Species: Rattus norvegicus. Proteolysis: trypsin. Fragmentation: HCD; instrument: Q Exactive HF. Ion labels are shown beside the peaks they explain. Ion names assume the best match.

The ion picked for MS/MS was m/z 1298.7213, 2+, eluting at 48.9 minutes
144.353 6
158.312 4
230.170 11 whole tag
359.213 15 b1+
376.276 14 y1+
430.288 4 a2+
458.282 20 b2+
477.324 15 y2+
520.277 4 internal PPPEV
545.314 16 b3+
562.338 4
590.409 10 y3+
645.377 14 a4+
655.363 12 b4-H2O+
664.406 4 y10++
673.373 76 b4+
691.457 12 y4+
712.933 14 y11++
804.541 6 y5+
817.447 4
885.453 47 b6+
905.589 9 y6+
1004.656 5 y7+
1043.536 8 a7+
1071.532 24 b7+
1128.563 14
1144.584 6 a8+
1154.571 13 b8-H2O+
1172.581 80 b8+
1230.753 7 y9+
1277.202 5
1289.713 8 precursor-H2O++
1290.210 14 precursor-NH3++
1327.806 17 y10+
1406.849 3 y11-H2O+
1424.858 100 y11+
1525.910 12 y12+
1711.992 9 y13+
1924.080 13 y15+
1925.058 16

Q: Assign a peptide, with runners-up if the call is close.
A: [TMT6plex]-EVSQPDWTPPPEVTLTLTK[TMT6plex], near certain